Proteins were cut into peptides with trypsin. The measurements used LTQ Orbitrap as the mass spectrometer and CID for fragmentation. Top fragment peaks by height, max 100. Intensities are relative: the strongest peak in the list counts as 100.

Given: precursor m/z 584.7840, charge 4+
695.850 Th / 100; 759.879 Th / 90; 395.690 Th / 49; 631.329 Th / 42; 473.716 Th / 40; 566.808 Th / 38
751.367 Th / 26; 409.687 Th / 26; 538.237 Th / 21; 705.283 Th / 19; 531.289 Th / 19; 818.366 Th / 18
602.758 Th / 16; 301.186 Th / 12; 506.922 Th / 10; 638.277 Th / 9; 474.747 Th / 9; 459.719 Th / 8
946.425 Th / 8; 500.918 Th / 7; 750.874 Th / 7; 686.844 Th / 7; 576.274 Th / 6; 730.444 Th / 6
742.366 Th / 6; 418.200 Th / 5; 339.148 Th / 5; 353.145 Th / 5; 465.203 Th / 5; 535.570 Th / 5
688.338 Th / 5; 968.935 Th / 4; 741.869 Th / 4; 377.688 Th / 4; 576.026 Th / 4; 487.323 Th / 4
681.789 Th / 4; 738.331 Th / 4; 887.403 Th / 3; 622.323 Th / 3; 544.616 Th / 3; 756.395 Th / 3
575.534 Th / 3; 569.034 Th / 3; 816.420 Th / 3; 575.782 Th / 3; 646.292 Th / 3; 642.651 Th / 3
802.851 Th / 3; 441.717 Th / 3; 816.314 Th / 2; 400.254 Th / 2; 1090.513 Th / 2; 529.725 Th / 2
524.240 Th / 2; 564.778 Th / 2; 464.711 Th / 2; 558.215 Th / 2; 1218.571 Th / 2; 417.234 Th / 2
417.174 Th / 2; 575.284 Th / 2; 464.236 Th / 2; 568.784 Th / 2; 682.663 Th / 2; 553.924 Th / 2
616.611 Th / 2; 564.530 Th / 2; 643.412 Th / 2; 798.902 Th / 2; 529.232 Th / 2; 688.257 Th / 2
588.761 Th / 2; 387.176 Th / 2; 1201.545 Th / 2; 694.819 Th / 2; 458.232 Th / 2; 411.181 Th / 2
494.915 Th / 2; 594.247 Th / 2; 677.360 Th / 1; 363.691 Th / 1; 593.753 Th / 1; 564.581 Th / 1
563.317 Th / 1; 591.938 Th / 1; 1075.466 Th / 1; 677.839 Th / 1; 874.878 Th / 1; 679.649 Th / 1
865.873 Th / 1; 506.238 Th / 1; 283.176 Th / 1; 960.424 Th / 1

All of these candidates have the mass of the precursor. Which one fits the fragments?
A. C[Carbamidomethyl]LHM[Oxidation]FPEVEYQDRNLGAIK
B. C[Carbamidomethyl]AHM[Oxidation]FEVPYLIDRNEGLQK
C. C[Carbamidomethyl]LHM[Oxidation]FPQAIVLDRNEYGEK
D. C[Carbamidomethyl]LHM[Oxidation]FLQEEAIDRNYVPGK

Selected: D, C[Carbamidomethyl]LHM[Oxidation]FLQEEAIDRNYVPGK.

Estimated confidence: 99%
Ions assigned:
- y12^2, 695.85
- y13^2, 759.88
- y11^2, 631.33
- b7^2, 473.72
- y10^2, 566.81
- y13-NH3^2, 751.37
- b6^2, 409.69
- b8^2, 538.24
- b5, 705.28
- y9^2, 531.29
- b6, 818.37
- b9^2, 602.76
- y3, 301.19
- y13^3, 506.92
- b10^2, 638.28
- y8^2, 474.75
- b7, 946.43
- y13-H2O^2, 750.87
- y12-H2O^2, 686.84
- b5^2, 353.15
- b7-NH3^2, 465.20
- y17^3, 688.34
- b15^2, 968.94
- b14^2, 887.40
- y11-H2O^2, 622.32
- y14^3, 544.62
- parent-CH4SO^4 M+1, 569.03
- y14^2, 816.42
- b15^3, 646.29
- y16^3, 642.65
- y4, 400.25
- b8-NH3^2, 529.73
- b7-H2O^2, 464.71
- b4, 558.22
- y7^2, 417.23
- y12^3, 464.24
- parent-CH4SO^4, 568.78
- b13^3, 553.92
- b8-H2O^2, 529.23
- b11^2, 694.82
- b3, 411.18
- b9-NH3^2, 594.25
- y6, 677.36
- b9-H2O^2, 593.75
- y5, 563.32
- b14^3, 591.94
- b8, 1075.47
- y3-H2O, 283.18
- b15-NH3^2, 960.42